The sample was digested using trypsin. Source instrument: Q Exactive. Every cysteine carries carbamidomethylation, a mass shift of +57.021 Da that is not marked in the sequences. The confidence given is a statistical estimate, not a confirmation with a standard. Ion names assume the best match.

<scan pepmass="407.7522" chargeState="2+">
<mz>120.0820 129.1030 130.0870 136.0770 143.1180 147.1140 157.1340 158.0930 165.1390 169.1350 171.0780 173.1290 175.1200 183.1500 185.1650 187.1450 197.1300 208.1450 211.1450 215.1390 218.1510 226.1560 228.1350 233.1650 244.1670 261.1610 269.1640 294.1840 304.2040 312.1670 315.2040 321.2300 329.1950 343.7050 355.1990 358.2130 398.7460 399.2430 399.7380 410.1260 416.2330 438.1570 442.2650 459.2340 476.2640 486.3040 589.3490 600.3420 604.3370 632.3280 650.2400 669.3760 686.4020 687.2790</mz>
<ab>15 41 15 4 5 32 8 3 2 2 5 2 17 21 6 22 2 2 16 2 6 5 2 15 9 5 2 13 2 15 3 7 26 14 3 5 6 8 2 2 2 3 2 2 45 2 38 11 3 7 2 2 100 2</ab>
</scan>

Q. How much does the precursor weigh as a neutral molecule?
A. The value is 813.490 Da, the product of (m/z − 1.00728) and 2.

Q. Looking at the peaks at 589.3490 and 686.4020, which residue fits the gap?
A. Gap of 97.0530 observed, consistent with residue mass 97.0528 for proline (P).

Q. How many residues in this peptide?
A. It contains 7 residues.

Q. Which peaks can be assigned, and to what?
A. 120.0820 is immonium F, 158.0930 is y1-NH3, 175.1200 is y1, 183.1500 is int PL-CO, 208.1450 is b2-H2O, 211.1450 is int PL, 226.1560 is b2, 233.1650 is int LF-CO, 261.1610 is int LF, 312.1670 is y3-NH3, 321.2300 is b3-H2O, 329.1950 is y3, 343.7050 is y6²⁺, 358.2130 is int PLF, 398.7460 is precursor-H2O²⁺, 399.2430 is precursor-NH3²⁺, 459.2340 is y4-NH3, 476.2640 is y4, 589.3490 is y5, 669.3760 is y6-NH3, 686.4020 is y6

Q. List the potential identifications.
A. KPLFPGR (99%)

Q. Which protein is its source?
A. Mitogen-activated protein kinase 6 (MPK6, Q39026), residues 261 to 267.

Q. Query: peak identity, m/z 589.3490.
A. The ion at m/z 589.3490 is y5, corresponding to the last 5 residues (LFPGR), charge 1+.

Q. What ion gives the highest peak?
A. m/z 686.4020 is identified as y6, representing the last 6 residues (PLFPGR), charge 1+.